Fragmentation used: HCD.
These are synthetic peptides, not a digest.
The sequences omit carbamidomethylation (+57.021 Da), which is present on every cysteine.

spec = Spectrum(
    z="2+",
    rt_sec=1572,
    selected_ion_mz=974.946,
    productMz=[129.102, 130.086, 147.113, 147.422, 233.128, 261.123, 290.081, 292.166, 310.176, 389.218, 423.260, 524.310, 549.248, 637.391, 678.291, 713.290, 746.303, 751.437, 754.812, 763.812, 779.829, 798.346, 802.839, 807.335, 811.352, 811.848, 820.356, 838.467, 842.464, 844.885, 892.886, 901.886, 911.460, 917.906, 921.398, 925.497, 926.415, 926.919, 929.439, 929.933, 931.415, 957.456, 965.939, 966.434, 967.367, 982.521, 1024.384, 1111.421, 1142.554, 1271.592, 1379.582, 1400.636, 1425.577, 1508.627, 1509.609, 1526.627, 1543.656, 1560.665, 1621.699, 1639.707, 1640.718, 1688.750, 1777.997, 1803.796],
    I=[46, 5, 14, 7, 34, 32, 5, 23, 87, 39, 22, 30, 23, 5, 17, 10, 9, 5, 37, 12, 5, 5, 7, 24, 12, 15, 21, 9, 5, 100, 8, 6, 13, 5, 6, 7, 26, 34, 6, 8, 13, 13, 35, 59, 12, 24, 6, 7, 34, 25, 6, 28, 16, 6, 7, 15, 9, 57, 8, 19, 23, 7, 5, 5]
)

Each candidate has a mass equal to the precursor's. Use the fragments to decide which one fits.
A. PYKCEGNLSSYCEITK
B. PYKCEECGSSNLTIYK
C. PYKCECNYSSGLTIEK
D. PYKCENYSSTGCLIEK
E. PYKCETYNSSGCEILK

Answer: B

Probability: 99%
Assigned peaks:
ion	m/z
y1-18	129.102
y1-17	130.086
y1	147.113
a2	233.128
b2	261.123
CE internal	290.081
y2-18	292.166
y2	310.176
b3	389.218
y3	423.260
y4	524.310
b4	549.248
y5	637.391
b5	678.291
b12^2	713.290
y6	751.437
b13-18^2	754.812
b13^2	763.812
b6	807.335
b14-18^2	811.352
b14-17^2	811.848
b14^2	820.356
y7	838.467
y14^2	844.885
b15-18^2	892.886
b15^2	901.886
y15-17^2	917.906
y8	925.497
y15^2	926.415
y15^2 isotope	926.919
prec-18^2	965.939
prec-17^2	966.434
b7	967.367
y9	982.521
b8	1024.384
b9	1111.421
y10	1142.554
y11	1271.592
y12	1400.636
b12	1425.577
b13-17	1509.609
b13	1526.627
y13	1560.665
b14-18	1621.699
b14	1639.707
b14 isotope	1640.718
y14	1688.750